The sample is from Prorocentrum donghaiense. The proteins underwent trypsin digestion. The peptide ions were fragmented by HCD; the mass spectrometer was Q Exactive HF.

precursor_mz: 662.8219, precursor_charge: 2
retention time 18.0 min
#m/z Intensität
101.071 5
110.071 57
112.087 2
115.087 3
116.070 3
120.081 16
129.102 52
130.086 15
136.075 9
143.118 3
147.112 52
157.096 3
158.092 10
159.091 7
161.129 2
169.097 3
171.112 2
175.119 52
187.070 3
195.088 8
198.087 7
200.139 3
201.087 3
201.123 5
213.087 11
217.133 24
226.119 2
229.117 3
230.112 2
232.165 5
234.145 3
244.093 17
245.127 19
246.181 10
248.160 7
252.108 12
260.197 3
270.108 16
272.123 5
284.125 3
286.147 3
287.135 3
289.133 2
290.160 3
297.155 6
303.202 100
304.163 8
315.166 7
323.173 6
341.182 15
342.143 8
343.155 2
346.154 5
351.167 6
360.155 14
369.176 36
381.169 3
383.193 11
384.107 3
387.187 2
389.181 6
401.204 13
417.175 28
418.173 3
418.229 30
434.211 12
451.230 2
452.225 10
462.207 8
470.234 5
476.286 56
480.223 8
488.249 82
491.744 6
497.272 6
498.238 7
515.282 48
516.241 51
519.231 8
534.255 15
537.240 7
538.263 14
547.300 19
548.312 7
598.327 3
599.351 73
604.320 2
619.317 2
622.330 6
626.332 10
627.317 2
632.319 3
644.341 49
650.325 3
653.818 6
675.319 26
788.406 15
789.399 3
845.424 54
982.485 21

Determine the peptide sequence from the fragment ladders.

Precursor at m/z 662.8219 and 2+, hence neutral mass 1323.629 Da.

y series, read from the C-terminus, starting from water plus a proton (19.018):
y1 175.119: +156.101 = R
y2 304.163: +129.044 = E
y3 451.230: +147.067 = F
y4 538.263: +87.033 = S
y5 675.319: +137.056 = H
y6 788.406: +113.087 = L/I
y7 845.424: +57.018 = G
y8 982.485: +137.061 = H
The whole peptide (MH+) lies 342.15 above the last y ion, matching an open gap

b series, reading in from the N-terminus, initial value a proton (1.007):
b ion 187.070: +186.063 = perhaps W, or A + D, or E + G (order unknown)
b ion 244.093: +57.023 = G
b ion 480.223: +236.130 = perhaps H + V (order unknown)
b ion 537.240: +57.017 = G
b ion 650.325: +113.085 = L/I

Across the two ladders, b 244.093 to the complement of y 982.485: 99.07 = V

Reading, N- to C-terminus: <186.063>GVHGLHSFER (unresolved stretches are given as masses). Any L could be I.

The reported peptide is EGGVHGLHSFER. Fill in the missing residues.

186.063: EG, 186.064 by calculation
Peptide mass: 1323.632 Da (calculated).

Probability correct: 0.99
Ions assigned:
- H immonium, 110.071
- R-NH3 immonium, 112.087
- F immonium, 120.081
- y1-NH3+, 158.092
- y1+, 175.119
- b2+, 187.070
- b3+, 244.093
- y2-H2O+, 286.147
- y2-NH3+, 287.135
- y2+, 304.163
- y3+, 451.230
- a5+, 452.225
- b5-H2O+, 462.207
- b5+, 480.223
- y8++, 491.744
- b6-H2O+, 519.231
- b6+, 537.240
- y4+, 538.263
- a7+, 622.330
- b7-H2O+, 632.319
- b7+, 650.325
- precursor-H2O++, 653.818
- y5+, 675.319
- y6+, 788.406
- y7+, 845.424
- y8+, 982.485